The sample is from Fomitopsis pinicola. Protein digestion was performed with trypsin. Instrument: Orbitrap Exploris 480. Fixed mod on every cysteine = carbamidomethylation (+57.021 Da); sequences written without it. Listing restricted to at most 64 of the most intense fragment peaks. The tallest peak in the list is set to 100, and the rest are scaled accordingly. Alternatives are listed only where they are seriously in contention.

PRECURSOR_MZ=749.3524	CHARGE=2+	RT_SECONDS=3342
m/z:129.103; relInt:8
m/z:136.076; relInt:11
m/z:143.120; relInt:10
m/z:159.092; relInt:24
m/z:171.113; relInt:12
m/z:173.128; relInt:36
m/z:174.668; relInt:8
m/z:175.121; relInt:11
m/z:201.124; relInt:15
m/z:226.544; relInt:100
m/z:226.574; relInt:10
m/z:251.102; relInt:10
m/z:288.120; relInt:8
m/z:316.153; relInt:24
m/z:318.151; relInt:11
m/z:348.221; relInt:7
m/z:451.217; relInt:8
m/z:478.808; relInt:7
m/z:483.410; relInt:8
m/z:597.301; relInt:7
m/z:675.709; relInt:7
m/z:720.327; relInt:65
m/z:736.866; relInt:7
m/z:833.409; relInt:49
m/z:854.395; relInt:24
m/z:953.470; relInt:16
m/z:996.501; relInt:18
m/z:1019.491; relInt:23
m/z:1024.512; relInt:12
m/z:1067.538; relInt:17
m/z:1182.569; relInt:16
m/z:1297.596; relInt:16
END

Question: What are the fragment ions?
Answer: 720.327 is y7 | 833.409 is y8 | 173.128 is a2 | 159.092 is imm. W | 316.153 is b3 | 1019.491 is y9 | 1182.569 is y10 | 1297.596 is y11 | 201.124 is b2 | 171.113 is LG internal | 175.121 is y1 | 136.076 is imm. Y | 143.120 is LG-CO internal

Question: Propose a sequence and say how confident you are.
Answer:
1) TVDYWLGGNTSER: almost certain

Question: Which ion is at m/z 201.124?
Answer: m/z 201.124: b2, the first 2 residues (TV), charge 1+.

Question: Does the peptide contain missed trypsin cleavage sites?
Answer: No site was missed.

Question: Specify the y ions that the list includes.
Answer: y1, y7, y8, y9, y10 and y11.

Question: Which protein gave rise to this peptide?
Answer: Beta-mannosidase B (DAEQUDRAFT_704925, A0A165SV10, Daedalea quercina), residues 543 to 555.